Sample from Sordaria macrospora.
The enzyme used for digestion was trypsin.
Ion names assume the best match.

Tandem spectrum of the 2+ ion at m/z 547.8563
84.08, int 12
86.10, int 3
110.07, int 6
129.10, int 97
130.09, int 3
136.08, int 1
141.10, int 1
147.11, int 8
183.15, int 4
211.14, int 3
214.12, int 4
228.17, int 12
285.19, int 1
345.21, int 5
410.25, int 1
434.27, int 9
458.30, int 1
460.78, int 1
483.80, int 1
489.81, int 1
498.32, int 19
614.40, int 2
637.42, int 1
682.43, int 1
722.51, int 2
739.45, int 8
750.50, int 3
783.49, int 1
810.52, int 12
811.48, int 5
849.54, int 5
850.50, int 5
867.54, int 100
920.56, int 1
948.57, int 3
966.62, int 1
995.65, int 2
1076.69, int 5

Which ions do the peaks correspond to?
ion	m/z
y1	147.11
y3	345.21
y4	458.30
y5	614.40
y7	810.52
y8	867.54
y8++	434.27
y9	995.65
y9++	498.32
b2	228.17
b3	285.19
b6	637.42
b7	750.50
y1-H2O	129.10
y1-NH3	130.09
y8-H2O	849.54
y8-NH3	850.50
y9-NH3++	489.81
b2-NH3	211.14
a7	722.51
int GPVR	410.25
imm. K-NH3	84.08
imm. L/I	86.10

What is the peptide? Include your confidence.
VKGPVRLPTK [99%]